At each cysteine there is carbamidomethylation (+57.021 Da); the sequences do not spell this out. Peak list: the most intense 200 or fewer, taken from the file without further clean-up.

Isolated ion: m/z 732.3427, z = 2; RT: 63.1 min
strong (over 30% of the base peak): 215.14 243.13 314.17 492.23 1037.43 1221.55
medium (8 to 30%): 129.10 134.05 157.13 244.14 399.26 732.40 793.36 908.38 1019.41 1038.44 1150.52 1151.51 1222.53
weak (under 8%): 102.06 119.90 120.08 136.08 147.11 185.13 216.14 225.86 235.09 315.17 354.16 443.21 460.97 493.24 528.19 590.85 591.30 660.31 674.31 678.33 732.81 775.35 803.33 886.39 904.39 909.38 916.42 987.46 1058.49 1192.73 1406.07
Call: LEAIEDDSVKETD, 0.99
Formula: C60H98N14O28; Calculated mass: 1462.6675 Da; Mass error: +2.3 ppm; Bonds covered: 10 of 12; Protein's organism: Homo sapiens; Neutral mass: 1462.671 Da; Order taken from the database: L1-E2, K10-E11
Ions assigned:
m/z 243.13: b2
m/z 314.17: b3
m/z 215.14: a2
m/z 1037.43: y9
m/z 1221.55: y11
m/z 492.23: y4
m/z 1038.44: y9 isotope
m/z 1150.52: y10
m/z 1019.41: y9-H2O
m/z 157.13: internal AI-CO
m/z 908.38: y8
m/z 134.05: y1
m/z 793.36: y7
m/z 244.14: b2 isotope
m/z 1151.51: y10 isotope
m/z 315.17: b3 isotope
m/z 185.13: internal AI
m/z 678.33: y6
m/z 591.30: y5
m/z 102.06: E immonium
m/z 235.09: y2
m/z 493.24: y4 isotope
m/z 775.35: y7-H2O
m/z 909.38: y8 isotope
m/z 443.21: internal EAIE
m/z 216.14: a2 isotope

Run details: Sample from Homo sapiens. Experimental condition: material: cell line. Fragmentation type: HCD.